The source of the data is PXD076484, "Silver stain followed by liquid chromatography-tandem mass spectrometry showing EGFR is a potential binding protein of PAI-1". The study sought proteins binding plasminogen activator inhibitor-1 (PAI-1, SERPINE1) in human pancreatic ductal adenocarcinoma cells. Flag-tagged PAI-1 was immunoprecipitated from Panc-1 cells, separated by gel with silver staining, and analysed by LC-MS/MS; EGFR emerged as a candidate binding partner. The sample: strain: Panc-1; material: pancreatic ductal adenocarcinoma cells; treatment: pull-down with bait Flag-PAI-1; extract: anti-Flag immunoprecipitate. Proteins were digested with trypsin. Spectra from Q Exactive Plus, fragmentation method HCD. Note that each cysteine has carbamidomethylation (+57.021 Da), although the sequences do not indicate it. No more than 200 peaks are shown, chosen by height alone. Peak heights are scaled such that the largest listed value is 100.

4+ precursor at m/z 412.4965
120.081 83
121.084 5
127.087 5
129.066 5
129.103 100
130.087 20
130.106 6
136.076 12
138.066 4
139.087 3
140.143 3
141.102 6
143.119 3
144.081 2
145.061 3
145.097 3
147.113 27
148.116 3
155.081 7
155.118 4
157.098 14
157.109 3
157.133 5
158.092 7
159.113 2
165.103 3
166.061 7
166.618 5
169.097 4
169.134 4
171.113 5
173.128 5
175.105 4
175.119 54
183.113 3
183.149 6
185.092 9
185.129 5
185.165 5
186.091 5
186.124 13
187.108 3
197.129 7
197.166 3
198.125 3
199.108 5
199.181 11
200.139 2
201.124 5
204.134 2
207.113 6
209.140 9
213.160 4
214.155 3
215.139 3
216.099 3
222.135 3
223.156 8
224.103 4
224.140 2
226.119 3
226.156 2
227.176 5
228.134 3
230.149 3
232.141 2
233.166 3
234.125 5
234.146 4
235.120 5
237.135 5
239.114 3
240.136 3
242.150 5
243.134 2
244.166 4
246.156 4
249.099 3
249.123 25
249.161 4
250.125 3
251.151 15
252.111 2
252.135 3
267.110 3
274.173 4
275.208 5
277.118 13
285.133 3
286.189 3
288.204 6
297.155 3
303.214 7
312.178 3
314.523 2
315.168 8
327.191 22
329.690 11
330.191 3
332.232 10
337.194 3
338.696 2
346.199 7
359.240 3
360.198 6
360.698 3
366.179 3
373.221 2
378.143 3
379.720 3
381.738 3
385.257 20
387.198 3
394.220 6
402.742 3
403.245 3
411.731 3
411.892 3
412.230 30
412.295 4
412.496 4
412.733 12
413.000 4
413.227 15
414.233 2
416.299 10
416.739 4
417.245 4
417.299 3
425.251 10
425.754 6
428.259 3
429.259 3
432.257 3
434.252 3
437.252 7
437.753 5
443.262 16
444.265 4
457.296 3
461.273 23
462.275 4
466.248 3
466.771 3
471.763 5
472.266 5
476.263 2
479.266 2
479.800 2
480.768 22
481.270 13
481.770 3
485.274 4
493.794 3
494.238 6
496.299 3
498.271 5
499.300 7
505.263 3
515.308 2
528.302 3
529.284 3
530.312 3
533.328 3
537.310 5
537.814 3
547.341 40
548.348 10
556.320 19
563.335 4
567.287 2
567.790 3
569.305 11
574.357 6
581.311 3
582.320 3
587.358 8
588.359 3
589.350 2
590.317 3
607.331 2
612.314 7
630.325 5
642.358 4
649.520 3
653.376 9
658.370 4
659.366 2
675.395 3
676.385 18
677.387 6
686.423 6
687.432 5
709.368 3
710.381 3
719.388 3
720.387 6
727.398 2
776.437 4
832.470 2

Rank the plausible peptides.
SPTKAPHLQLIEGKK
Confidence: confident, 99%

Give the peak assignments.
129.103,y1-H2O
130.087,y1-NH3
130.106,y1-H2O 13C
147.113,y1
148.116,y1 13C
157.098,a2
166.618,y3²⁺
185.092,b2
199.108,b4-NH3²⁺
222.135,y4-H2O²⁺
275.208,y2
332.232,y3
360.198,b7²⁺
360.698,b7²⁺ 13C
412.496,p⁴⁺
416.739,b8²⁺
443.262,y4-H2O
444.265,y4-H2O 13C
461.273,y4
462.275,y4 13C
471.763,b9-H2O²⁺
472.266,b9-H2O²⁺ 13C
480.768,b9²⁺
481.270,b9²⁺ 13C
481.770,b9²⁺ 13C2
485.274,b5
528.302,b10-H2O²⁺
533.328,y9²⁺
537.310,b10²⁺
537.814,b10²⁺ 13C
574.357,y5
582.320,b6
658.370,b12²⁺
719.388,b7
832.470,b8

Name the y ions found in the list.
y1, y2, y3, y4, y5 and y9.